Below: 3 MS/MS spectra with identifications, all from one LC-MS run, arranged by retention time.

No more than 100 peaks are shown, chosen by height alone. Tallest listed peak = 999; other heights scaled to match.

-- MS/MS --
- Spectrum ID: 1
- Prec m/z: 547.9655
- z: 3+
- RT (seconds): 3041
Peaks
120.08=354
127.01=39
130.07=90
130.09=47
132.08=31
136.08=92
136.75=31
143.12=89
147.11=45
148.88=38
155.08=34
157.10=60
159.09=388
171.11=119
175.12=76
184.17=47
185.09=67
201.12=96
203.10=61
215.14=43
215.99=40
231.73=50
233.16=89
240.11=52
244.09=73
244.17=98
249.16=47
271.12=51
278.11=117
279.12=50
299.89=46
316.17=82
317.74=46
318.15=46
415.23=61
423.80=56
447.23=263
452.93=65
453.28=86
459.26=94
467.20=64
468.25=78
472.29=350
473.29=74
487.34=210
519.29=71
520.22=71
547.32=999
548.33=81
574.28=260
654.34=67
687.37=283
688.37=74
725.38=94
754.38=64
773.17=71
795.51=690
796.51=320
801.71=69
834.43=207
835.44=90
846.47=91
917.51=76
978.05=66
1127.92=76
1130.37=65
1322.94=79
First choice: SPQELVAAETELARK (highly likely, 90%)
Precursor error: +0.8 ppm
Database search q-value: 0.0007
Source protein: Phasin domain-containing protein (THSYN_26530, A0A2K8UF25)
Location: 96-110
Species: Candidatus Thiodictyon
Labelled peaks: y4 at 487.34, y8^2 at 459.26, b7 at 725.38, y7 at 846.47, y8 at 917.51, b2 at 185.09, b6 at 654.34, a2 at 157.10, y1-NH3 at 130.09, y1 at 147.11
Probable second peptide in the scan: GHGNTPGWFLDNTPK (3+), giving y2 at 244.17, b5 at 467.20, y5 at 574.28, y6 at 687.37, y7 at 834.43

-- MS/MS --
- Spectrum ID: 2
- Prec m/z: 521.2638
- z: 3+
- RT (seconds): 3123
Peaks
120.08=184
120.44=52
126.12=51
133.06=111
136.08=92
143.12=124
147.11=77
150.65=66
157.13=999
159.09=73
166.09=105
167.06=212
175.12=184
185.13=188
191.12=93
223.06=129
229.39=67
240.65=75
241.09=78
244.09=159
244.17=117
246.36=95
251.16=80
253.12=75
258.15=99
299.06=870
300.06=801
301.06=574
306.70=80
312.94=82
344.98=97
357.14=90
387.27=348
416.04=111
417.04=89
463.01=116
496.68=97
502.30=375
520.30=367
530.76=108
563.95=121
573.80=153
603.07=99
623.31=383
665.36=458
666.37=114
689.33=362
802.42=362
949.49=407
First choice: ALDQGQFHYDLVR (almost certain, 99%)
Precursor error: +0.7 ppm
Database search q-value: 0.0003
Source protein: Alcohol dehydrogenase (THSYN_23120, A0A2K8UD81)
Location: 55-67
Species: Candidatus Thiodictyon
Labelled peaks: a2 at 157.13, y5 at 665.36, y7 at 949.49, y10-NH3^2 at 623.31, y4 at 502.30, y11^2 at 689.33, y6 at 802.42, y3 at 387.27, b2 at 185.13, y1 at 175.12, Imm-F at 120.08, DQ internal at 244.09, y5 13C at 666.37, y8-NH3^2 at 530.76, Imm-Y at 136.08

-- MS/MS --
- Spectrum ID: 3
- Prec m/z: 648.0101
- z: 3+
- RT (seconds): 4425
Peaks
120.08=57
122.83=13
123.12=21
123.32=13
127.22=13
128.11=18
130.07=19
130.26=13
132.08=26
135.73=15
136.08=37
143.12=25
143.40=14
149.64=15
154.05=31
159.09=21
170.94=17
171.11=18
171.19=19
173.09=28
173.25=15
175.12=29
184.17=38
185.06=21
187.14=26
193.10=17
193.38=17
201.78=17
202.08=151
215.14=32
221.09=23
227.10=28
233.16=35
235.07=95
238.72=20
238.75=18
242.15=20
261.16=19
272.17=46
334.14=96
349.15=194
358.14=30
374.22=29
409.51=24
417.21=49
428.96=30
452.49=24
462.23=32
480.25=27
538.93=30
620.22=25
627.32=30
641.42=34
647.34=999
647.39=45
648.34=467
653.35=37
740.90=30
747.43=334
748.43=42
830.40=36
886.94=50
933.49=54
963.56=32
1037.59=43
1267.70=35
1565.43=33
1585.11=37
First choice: SNFLITLGYGEPGALHPR (highly likely, 90%)
Precursor error: -1.2 ppm
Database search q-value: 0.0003
Source protein: Putative NADH dehydrogenase/NAD(P)H nitroreductase THSYN_20895 (THSYN_20895, A0A2K8UC64)
Location: 167-184
Species: Candidatus Thiodictyon
Labelled peaks: y7 at 747.43, b3 at 349.15, b2 at 202.08, Imm-F at 120.08, y9 at 933.49, y2 at 272.17, y7 13C at 748.43, Imm-Y at 136.08, FL-CO internal at 233.16, b4 at 462.23, IT internal at 215.14, y14^2 at 740.90, y1 at 175.12, y7^2 at 374.22, EP internal at 227.10, IT-CO internal at 187.14, LG-CO internal at 143.12, GY internal at 221.09, b2-NH3 at 185.06, GAL internal at 242.15, FL internal at 261.16, LG internal at 171.11, GY-CO internal at 193.10

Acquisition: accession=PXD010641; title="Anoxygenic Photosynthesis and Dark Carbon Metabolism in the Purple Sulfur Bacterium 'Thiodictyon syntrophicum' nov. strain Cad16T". Organism: Candidatus Thiodictyon syntrophicum str. Cad16. Purple sulfur bacterium str. Cad16T cultures were incubated in dialysis bags in the Lake Cadagno chemocline for three months. Samples were taken during day (light) and night (dark) to compare the proteome by label-free quantitative proteomics. Sample conditions: strain: Cad16T; genome: GCA_002813775.1; material: cells from in situ dialysis bag culture; medium: autotrophic Pfennig's medium II; setting: Lake Cadagno chemocline, in situ. Enzyme used for proteolysis: trypsin. The mass spectrometer used was Q Exactive, with HCD as the fragmentation method.